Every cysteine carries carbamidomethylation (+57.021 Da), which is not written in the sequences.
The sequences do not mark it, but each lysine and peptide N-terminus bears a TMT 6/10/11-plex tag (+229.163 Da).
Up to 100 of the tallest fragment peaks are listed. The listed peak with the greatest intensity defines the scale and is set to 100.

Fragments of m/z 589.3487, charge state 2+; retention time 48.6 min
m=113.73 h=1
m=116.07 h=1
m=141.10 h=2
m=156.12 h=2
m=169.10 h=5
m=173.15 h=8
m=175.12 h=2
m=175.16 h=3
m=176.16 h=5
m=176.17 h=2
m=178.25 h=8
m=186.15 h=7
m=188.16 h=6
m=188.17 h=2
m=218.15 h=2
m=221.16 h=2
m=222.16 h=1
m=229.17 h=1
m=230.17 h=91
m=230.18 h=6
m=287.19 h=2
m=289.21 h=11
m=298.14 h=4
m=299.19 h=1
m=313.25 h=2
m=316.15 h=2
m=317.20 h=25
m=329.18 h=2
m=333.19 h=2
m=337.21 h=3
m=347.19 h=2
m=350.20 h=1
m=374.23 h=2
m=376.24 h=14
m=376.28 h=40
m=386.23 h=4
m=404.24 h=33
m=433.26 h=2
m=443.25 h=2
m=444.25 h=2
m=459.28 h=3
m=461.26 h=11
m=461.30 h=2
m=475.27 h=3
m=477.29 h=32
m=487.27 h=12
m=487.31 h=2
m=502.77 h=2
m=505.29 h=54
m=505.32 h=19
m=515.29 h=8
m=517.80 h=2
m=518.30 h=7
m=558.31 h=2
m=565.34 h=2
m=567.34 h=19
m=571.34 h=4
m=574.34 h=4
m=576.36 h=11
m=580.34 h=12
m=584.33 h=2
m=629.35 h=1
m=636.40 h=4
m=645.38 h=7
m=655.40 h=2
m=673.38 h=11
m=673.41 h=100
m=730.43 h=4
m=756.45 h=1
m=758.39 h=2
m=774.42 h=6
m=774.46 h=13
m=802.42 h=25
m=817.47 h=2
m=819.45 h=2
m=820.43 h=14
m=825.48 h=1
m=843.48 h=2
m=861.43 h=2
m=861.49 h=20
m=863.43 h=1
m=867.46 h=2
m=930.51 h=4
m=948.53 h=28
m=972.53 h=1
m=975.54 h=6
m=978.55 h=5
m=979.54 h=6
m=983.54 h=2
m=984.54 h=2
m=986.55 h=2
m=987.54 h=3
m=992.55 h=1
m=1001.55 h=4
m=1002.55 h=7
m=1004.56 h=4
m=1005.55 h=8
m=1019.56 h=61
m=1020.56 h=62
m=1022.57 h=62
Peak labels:
- y1, 376.28
- y2, 505.32
- y3, 576.36
- y4, 673.41
- y4 2+, 337.21
- y5, 774.46
- y6, 861.49
- b1, 317.20
- b2, 404.24
- b3, 505.29
- b5, 673.38
- b6, 802.42
- y2-H2O, 487.31
- y4-H2O, 655.40
- y5-H2O, 756.45
- y6-H2O, 843.48
- b2-H2O, 386.23
- b3-H2O, 487.27
- b4-H2O, 584.33
- a1, 289.21
- a2, 376.24
- a3, 477.29
- a5, 645.38
- a6, 774.42
- parent-H2O 2+, 580.34
- int(PA-CO), 141.10
- int(PA), 169.10
- int(PAE), 298.14
- tag ion, 230.17
Putative IDs:
1. SSTPAEK: 99%
Mods: only the fixed ones
Precursor error: +6.2 ppm
Matched intensity: 55%
From protein: Uncharacterized protein (Dhaf_3720, B8FRH6)

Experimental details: Sample species: Desulfitobacterium hafniense DCB-2. Conditions of this sample: strain: DCB-2; material: cells; extract: OFF-Gel peptide fraction; fraction: 07. Digestion was done with trypsin. These are HCD spectra acquired on Orbitrap Fusion Lumos.